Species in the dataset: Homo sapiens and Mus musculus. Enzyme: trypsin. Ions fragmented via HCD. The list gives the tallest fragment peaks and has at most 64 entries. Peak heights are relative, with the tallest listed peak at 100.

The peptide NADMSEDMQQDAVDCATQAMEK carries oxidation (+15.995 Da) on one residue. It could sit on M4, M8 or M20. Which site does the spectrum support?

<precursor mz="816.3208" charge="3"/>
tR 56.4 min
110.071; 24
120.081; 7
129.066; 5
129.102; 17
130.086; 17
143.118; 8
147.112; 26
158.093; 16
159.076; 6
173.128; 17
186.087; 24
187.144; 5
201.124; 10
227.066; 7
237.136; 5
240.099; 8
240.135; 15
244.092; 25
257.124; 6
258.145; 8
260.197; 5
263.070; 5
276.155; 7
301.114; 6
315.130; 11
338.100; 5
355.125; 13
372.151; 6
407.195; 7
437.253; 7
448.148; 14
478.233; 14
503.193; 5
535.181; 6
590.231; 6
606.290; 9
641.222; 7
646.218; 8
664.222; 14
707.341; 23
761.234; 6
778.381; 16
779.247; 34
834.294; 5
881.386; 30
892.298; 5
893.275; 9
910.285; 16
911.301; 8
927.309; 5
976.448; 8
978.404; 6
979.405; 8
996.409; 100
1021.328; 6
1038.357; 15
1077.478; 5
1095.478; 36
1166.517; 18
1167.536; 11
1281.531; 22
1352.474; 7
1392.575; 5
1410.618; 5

The modification must be on M4, not on M8, to fit b4 at 448.148, b6 at 664.222 and b7 at 779.247. For b7 at 779.247, y9 at 996.409 and y10 at 1095.478, M4 gives a match and placement on M20 gives none. The modification is assigned to M4: NADM[+15.9949]SEDMQQDAVDCATQAMEK.

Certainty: 99%
Peaks accounted for: 147.112 y1; 276.155 y2; 407.195 y3; 478.233 y4; 606.290 y5; 707.341 y6; 778.381 y7; 881.386 y8; 996.409 y9; 1095.478 y10; 1166.517 y11; 1281.531 y12; 186.087 b2; 301.114 b3; 448.148 b4; 535.181 b5; 664.222 b6; 779.247 b7; 910.285 b8; 1038.357 b9; 1352.474 b12; 129.102 y1-18; 130.086 y1-17; 258.145 y2-18; 978.404 y9-18; 1077.478 y10-18; 1392.575 y13-17; 646.218 b6-18; 761.234 b7-18; 1021.328 b9-17; 158.093 a2; 244.092 int(QD); 257.124 int(QQ); 263.070 int(DM[+15.9949]); 315.130 int(QDA); 372.151 int(QQD); 503.193 int(DMQQ)